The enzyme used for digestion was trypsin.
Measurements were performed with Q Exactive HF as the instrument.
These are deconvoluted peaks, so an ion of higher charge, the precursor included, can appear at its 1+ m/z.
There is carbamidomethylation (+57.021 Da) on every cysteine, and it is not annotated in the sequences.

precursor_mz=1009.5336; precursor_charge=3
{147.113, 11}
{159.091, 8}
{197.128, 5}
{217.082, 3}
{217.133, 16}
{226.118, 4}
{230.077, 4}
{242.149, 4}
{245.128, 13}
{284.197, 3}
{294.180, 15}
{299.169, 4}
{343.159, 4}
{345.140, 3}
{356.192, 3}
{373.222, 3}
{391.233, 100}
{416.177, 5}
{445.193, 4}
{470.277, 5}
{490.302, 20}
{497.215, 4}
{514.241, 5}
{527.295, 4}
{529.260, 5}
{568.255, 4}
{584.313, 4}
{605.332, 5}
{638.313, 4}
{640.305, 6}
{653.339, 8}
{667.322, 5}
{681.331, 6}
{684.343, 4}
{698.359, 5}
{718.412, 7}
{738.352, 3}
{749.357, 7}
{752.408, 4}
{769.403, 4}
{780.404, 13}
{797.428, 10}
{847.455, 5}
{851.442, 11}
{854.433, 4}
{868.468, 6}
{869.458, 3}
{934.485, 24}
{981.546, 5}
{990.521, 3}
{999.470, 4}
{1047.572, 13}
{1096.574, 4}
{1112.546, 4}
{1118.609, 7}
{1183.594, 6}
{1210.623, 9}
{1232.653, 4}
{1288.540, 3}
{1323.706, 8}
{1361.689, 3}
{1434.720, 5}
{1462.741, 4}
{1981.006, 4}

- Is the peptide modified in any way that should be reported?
  No, none to report.

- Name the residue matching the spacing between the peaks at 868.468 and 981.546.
  The gap is 113.078, which matches leucine or isoleucine (L/I), residue mass 113.084.

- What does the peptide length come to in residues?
  Peptide length = 28 residues.

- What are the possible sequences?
  LGIWGGNVALDNLQITENALSELDVPFK (confidence 0.99)

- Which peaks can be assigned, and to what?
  {"y3+": 391.233, "y8+": 934.485, "y4+": 490.302, "int PF-CO": 217.133, "y2+": 294.180, "int PF": 245.128, "b8-NH3+": 780.404, "y9+": 1047.572, "y1+": 147.113, "b9-NH3+": 851.442, "b8+": 797.428, "b12+": 1210.623, "imm. W": 159.091, "b13+": 1323.706, "y6+": 718.412, "y10+": 1118.609, "b7-NH3+": 681.331, "b9+": 868.468, "int TENA": 416.177, "y7+": 847.455, "b4+": 470.277, "b10+": 981.546, "y5+": 605.332, "b7+": 698.359, "int VP": 197.128, "b14-NH3+": 1434.720, "b5+": 527.295, "b11+": 1096.574, "int SELD": 445.193, "y13+": 1462.741, "int LDN": 343.159, "int NAL": 299.169, "y11+": 1232.653, "int LQ": 242.149, "b6+": 584.313, "int DN": 230.077, "int SE": 217.082, "y3-H2O+": 373.222, "int NLQ": 356.192, "b3+": 284.197, "int TEN": 345.140, "y12+": 1361.689}